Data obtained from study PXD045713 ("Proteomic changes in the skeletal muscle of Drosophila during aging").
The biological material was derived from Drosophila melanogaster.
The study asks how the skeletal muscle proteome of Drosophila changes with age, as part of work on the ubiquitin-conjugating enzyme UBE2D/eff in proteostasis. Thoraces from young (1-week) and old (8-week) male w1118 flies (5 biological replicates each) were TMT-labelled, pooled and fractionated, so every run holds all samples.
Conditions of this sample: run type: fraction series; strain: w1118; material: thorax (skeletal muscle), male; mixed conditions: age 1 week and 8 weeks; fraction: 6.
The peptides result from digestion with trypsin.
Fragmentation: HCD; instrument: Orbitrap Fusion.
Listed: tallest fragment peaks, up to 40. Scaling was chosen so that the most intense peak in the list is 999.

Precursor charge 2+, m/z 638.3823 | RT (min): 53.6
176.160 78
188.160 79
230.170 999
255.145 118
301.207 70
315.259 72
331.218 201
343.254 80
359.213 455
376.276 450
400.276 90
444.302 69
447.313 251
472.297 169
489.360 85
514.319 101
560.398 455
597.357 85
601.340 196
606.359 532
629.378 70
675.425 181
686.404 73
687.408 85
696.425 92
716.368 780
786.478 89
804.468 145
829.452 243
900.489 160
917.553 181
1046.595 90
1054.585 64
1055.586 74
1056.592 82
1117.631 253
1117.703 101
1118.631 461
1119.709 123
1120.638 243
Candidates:
#1 [TMT6plex]-ELEDLAK[TMT6plex] 99%
Modified residues: a TMT 6/10/11-plex tag on the N-terminus and a TMT 6/10/11-plex tag on K7
Calculated monoisotopic mass: 1274.7488 Da
Explained intensity: 61%
Cleavages seen: 6 of 6
From protein: LD36273p (sni, Q9W3H4)
Taxon: Drosophila melanogaster
Measured neutral mass: 1274.750 Da
Residues whose order the peaks leave open: none
Annotated peaks:
230.170,whole tag
331.218,a1
359.213,b1
376.276,y1
444.302,a2
447.313,y2
472.297,b2
560.398,y3
601.340,b3
629.378,precursor-H2O(2+)
675.425,y4
716.368,b4
804.468,y5
829.452,b5
900.489,b6
917.553,y6